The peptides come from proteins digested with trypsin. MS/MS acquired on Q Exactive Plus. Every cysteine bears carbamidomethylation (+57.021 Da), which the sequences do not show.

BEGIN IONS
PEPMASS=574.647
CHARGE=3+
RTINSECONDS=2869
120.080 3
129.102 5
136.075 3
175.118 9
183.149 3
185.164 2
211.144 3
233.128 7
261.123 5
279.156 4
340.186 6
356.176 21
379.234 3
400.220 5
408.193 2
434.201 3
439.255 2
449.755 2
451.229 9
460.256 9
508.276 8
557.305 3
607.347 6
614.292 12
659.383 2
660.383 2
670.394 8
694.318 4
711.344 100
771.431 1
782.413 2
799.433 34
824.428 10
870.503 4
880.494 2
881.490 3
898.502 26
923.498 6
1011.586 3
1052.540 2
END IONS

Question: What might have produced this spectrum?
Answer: KYPAPLEVLPYFER
Reliability: 99%
Other candidates: none found

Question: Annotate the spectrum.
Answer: 120.080 imm F, 136.075 imm Y, 175.118 y1+, 183.149 int(PL-CO), 211.144 int(PL), 233.128 int(YP-CO), 261.123 int(YP), 279.156 b5++, 340.186 int(PLE), 356.176 y5++, 379.234 int(PAPL), 400.220 b7++, 408.193 int(PYF), 434.201 y3-NH3+, 439.255 int(PLEV), 449.755 b8++, 451.229 y3+, 460.256 b4+, 508.276 int(PAPLE), 557.305 b5+, 607.347 int(PAPLEV), 614.292 y4+, 670.394 b6+, 694.318 y5-NH3+, 711.344 y5+, 782.413 b7-NH3+, 799.433 b7+, 824.428 y6+, 870.503 a8+, 880.494 b8-H2O+, 898.502 b8+, 923.498 y7+, 1011.586 b9+, 1052.540 y8+

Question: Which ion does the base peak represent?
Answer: You are looking at y5+ at m/z 711.344, which corresponds to the last 5 residues (PYFER), charge 1+.

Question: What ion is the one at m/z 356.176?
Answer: m/z 356.176 is assigned as y5++, that is, the last 5 residues (PYFER), charge 2+.

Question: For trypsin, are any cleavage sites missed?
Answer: 1, after K1.